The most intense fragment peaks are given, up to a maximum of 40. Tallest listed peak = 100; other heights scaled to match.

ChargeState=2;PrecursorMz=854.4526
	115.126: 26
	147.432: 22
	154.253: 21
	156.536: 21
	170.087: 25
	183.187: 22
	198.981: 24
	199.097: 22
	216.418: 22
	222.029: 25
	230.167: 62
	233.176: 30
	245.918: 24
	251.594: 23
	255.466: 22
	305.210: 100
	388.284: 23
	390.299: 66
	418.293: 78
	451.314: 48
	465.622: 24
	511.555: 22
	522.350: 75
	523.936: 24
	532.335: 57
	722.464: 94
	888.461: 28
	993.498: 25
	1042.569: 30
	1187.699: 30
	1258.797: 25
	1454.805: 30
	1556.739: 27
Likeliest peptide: (tmtpro)-INAS(ph)TDSLAK(tmtpro)
Est. probability: 70%
Alternative assignments: (tmtpro)-INAST(ph)DSLAK(tmtpro) (30%)
Source protein: A-kinase anchor protein 4 (AKAP4, Q5JQC9) | Position in protein: 533-542 | Species: Homo sapiens
What each peak is for the leading candidate:
m/z 305.21: cleaved tag
m/z 722.46: y4
m/z 418.29: b1
m/z 522.35: y2
m/z 390.30: a1
m/z 532.34: b2
m/z 451.31: y1
m/z 888.46: b6-H3PO4

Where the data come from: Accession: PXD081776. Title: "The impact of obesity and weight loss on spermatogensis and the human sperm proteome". Biological source: Homo sapiens. Peptides were produced with trypsin as the protease. Fragmentation was carried out by HCD, with Q Exactive as the instrument.